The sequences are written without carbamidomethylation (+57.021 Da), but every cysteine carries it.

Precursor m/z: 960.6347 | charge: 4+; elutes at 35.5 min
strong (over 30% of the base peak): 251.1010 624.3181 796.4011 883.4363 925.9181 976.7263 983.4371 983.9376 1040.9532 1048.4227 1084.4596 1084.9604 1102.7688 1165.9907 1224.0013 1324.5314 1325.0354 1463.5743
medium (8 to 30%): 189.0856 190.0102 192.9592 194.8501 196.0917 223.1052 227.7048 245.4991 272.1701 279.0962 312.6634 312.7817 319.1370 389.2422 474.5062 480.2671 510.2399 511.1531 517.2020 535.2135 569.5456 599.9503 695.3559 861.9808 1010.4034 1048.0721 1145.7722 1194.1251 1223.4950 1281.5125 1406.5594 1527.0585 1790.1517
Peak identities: 272.17 y2 | 480.27 y4 | 624.32 y6 | 312.66 y6²⁺ | 695.36 y7 | 796.40 y8 | 883.44 y9 | 925.92 y17²⁺ | 983.44 y18²⁺ | 1040.95 y19²⁺ | 1084.46 y20²⁺ | 1165.99 y21²⁺ | 1223.50 y22²⁺ | 1324.53 y24²⁺ | 1463.57 y26²⁺ | 1048.07 y28³⁺ | 319.14 b4 | 535.21 b6 | 517.20 b6-H2O | 189.09 int. ST | 223.11 int. YS-CO | 251.10 int. YS | 279.10 int. YD | 983.94 y18²⁺ iso1 | 1084.96 y20²⁺ iso1 | 1224.00 y22²⁺ iso1 | 1325.04 y24²⁺ iso1
Proposed peptide: GGFGSEYDTDYSDDYSDDSPRDEYGYSTASGHAPR - 99%
Backbone bonds with an ion: 17 of 34; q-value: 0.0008; Source protein: von Willebrand factor, type A (MSMEI_3556, I7GBT4); Organism: Mycolicibacterium smegmatis; Observed mass: 3838.510 Da

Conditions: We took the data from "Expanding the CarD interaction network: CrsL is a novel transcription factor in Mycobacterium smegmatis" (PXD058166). In terms of species, the sample is from Mycolicibacterium smegmatis. Experimental condition: material: cells; genotype: CarD-FLAG; treatment: anhydrotetracycline induction; dose: 1 ng/mL anhydrotetracycline; time: stationary phase (24 h); medium: Middlebrook 7H9 with 0.2% glycerol and 0.05% Tween 80; extract: anti-FLAG immunoprecipitation eluate. The protease here was trypsin. Instrument: Orbitrap Fusion Lumos (fragmentation by HCD).